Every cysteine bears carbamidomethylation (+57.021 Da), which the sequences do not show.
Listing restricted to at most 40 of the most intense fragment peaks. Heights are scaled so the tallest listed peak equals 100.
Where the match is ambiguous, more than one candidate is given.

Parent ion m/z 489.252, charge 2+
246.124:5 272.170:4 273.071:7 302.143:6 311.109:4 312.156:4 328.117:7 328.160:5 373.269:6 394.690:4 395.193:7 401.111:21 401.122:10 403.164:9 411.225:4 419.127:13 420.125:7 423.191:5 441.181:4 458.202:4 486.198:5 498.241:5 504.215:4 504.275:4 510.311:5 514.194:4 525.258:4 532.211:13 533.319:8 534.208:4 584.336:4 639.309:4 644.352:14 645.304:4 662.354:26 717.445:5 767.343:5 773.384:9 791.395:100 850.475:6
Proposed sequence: SVEECILK
Assignment confidence: good, 90%
Alternatives: none
Mods: only the fixed ones; Theoretical neutral mass: 976.4899 Da; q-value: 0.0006; Source protein: SWI/SNF and RSC complexes subunit ssr1 (ssr1, O13788); Position in protein: 323-330; Observed mass: 976.489 Da
Annotation: {"y4": 533.319, "y5": 662.354, "y6": 791.395, "y5-H2O": 644.352, "y6-H2O": 773.384, "ECI internal": 403.164, "EECI internal": 532.211}

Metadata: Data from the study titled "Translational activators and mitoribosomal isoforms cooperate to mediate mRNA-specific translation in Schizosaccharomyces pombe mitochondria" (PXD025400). The sample is from Schizosaccharomyces pombe 927. Sample conditions: material: mitochondria; extract: anti-cMyc immunoprecipitate. The proteins underwent trypsin digestion. The mass spectrometer was timsTOF Pro.